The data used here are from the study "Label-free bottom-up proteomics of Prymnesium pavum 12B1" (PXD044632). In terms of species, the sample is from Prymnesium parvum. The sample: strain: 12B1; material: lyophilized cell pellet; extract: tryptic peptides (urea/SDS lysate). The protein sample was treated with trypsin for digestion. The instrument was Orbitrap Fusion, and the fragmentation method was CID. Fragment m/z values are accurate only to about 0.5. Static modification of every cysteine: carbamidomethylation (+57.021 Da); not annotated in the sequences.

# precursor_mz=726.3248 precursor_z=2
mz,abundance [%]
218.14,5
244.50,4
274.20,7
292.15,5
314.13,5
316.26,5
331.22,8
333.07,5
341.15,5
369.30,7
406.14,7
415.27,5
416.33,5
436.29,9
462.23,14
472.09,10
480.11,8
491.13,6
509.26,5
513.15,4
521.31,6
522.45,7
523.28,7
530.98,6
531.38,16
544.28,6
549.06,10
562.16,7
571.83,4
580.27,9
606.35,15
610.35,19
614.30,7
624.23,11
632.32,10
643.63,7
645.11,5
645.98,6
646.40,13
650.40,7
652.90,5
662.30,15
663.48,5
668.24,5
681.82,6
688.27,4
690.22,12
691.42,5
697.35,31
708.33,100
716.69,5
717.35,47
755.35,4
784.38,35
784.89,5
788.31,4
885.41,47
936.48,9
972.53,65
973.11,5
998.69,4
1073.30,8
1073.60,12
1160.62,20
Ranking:
1. FGSSTSTSSSSSTTK	confident
PTMs: none | Formula: C57H94N16O28 | Precursor error: -5.0 ppm | Matched intensity: 48% | Source protein: Uncharacterized protein (AB1Y20_023395, A0AB34JDT7) | Taxon: Prymnesium parvum | Neutral mass: 1450.635 Da
Identified fragments:
| m/z | ion |
|---|---|
| 274.20 | b3-H2O |
| 292.15 | b3 |
| 331.22 | y3-H2O |
| 436.29 | y4 |
| 462.23 | b5-H2O |
| 480.11 | b5 |
| 523.28 | y5 |
| 610.35 | y6 |
| 624.23 | y13²⁺ |
| 650.40 | b7-H2O |
| 652.90 | y14²⁺ |
| 668.24 | b7 |
| 697.35 | y7 |
| 717.35 | parent-H2O²⁺ |
| 755.35 | b8 |
| 784.38 | y8 |
| 885.41 | y9 |
| 972.53 | y10 |
| 1073.60 | y11 |
| 1160.62 | y12 |